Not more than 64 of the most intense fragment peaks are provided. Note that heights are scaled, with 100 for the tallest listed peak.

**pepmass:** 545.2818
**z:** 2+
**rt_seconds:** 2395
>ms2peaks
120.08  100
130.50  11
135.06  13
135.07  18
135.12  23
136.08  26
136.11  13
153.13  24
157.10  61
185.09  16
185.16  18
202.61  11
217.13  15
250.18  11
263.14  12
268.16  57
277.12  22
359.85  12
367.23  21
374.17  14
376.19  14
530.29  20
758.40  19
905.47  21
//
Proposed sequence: SPFEVYVDK[Label:13C(6)] (confidence 0.99)
Elemental formula: C45[13C]6H74N10O16 | Calculated monoisotopic mass: 1088.5486 Da | Intensity explained: 81% | Bond coverage: 6 of 8 | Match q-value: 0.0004 | Taxon: Mus musculus | Neutral mass: 1088.549 Da
Peak annotations: 120.08 (F immonium) | 135.12 (y1-H2O) | 136.08 (Y immonium) | 136.11 (y1-NH3) | 153.13 (y1) | 157.10 (a2) | 185.09 (b2) | 263.14 (int. VY) | 268.16 (y2) | 277.12 (int. FE) | 367.23 (y3) | 374.17 (int. PFE) | 376.19 (int. FEV) | 530.29 (y4) | 758.40 (y6) | 905.47 (y7)

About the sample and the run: The origin of the sample is Mus musculus. Conditions of this sample: treatment: germ-free. Protease for the digest: trypsin. Fragmented using HCD.